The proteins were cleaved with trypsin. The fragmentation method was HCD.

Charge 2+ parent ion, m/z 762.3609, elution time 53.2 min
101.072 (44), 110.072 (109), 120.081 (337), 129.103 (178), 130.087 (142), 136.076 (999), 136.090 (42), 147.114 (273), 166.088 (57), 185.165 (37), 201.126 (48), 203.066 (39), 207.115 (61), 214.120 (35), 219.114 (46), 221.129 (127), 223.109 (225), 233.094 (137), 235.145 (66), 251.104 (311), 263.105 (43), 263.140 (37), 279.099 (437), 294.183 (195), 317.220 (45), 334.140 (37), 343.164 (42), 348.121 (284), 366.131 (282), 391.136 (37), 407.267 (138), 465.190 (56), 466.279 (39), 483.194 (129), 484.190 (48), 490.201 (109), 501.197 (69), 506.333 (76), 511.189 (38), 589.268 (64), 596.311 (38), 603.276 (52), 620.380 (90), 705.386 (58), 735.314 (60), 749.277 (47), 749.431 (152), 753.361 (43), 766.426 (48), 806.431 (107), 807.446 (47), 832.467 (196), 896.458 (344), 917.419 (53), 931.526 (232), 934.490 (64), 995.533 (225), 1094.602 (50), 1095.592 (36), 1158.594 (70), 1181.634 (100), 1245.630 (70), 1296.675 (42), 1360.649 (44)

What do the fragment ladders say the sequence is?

The neutral mass of the precursor (m/z 762.3609, 2+) is 1522.707 Da.

y series read C-terminus first; origin at water plus a proton (19.018):
y1 147.114: +128.096 = K
y2 294.183: +147.069 = F
y3 407.267: +113.084 = L/I
y4 506.333: +99.066 = V
y5 620.380: +114.047 = N
y7 896.458: +276.078 = possibly E + M(+15.99)
y8 995.533: +99.075 = V
y9 1158.594: +163.061 = Y
y10 1245.630: +87.036 = S
y11 1360.649: +115.019 = D
Gap between the last y ion and the whole peptide (MH+): 163.07 = Y

Take a proton (1.007) as the start and read the b series from the N-terminus:
b2 279.099: +278.092 = possibly D + Y, or F + M, or M + M(+15.99)
b3 366.131: +87.032 = S

Putting the steps together: YDSYV[276.078]NVLFK. This is not a full sequence. Each L may be isoleucine.

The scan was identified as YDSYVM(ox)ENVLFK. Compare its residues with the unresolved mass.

M(ox)E weighs 276.078, for the gap of 276.078.
The peptide's calculated mass is 1522.701 Da.

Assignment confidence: 0.99
Explained peaks: 136.076 (imm(Y)), 279.099 (b2+), 896.458 (y7+), 120.081 (imm(F)), 251.104 (a2+), 348.121 (b3-H2O+), 366.131 (b3+), 147.114 (y1+), 931.526 (y8-CH4SO+), 995.533 (y8+), 294.183 (y2+), 129.103 (y1-H2O+), 130.087 (y1-NH3+), 407.267 (y3+), 490.201 (int VM(ox)EN), 1181.634 (y10-CH4SO+), 620.380 (y5+), 506.333 (y4+), 1245.630 (y10+), 1158.594 (y9+), 235.145 (int YV-CO), 1360.649 (y11+), 753.361 (p-H2O++), 343.164 (int ENV), 203.066 (int DS), 511.189 (b4-H2O+), 263.140 (int YV), 214.120 (int NV)